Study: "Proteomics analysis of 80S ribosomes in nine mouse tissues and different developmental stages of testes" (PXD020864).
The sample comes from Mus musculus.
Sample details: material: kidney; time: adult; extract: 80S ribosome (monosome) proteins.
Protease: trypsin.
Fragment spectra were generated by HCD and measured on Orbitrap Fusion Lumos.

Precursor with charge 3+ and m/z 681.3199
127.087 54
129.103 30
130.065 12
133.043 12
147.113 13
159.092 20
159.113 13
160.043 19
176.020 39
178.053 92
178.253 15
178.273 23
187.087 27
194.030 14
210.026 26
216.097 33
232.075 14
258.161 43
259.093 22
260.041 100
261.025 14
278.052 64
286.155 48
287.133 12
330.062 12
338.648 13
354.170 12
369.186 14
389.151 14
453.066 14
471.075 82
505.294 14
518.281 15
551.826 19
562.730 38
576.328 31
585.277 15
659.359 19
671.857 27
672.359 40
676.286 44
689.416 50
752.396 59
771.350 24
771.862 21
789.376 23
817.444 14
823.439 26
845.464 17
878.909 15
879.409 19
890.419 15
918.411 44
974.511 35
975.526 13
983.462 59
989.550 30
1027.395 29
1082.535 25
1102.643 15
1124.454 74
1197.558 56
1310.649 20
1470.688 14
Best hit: VWSQAC[Carbamidomethyl]LDVC[Carbamidomethyl]APHLEEK 99%
PTMs: carbamidomethylation on C6 and carbamidomethylation on C10
Elemental formula: C88H136N24O28S2
Calculated mass: 2040.9397 Da
Error: -0.9 ppm
Explained intensity: 28%
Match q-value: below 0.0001
Source protein: Xylulose kinase (Xylb, Q3TNA1)
Taxon: Mus musculus
Neutral mass: 2040.938 Da
Order taken from the database: V1-W2, S3-Q4, P12-H13, L14-E16
Fragment ions:
127.087 54 ?
129.103 30 y1-H2O
130.065 12 ?
133.043 12 C(cam) immonium
147.113 13 y1
159.092 20 W immonium
159.113 13 ?
160.043 19 ?
176.020 39 ?
178.053 92 ?
178.253 15 ?
178.273 23 ?
187.087 27 ?
194.030 14 ?
210.026 26 ?
216.097 33 ?
232.075 14 ?
258.161 43 a2
259.093 22 ?
260.041 100 ?
261.025 14 ?
278.052 64 ?
286.155 48 b2
287.133 12 SQA internal
330.062 12 ?
338.648 13 ?
354.170 12 ?
369.186 14 ?
389.151 14 C[Carbamidomethyl]LD internal
453.066 14 ?
471.075 82 ?
505.294 14 ?
518.281 15 y4
551.826 19 ?
562.730 38 ?
576.328 31 ?
585.277 15 ?
659.359 19 ?
671.857 27 ?
672.359 40 ?
676.286 44 ?
689.416 50 ?
752.396 59 y6
771.350 24 y13++
771.862 21 ?
789.376 23 ?
817.444 14 ?
823.439 26 y7
845.464 17 ?
878.909 15 y15++
879.409 19 y15++ M+1
890.419 15 ?
918.411 44 ?
974.511 35 ?
975.526 13 ?
983.462 59 y8
989.550 30 ?
1027.395 29 ?
1082.535 25 y9
1102.643 15 ?
1124.454 74 ?
1197.558 56 y10
1310.649 20 y11
1470.688 14 y12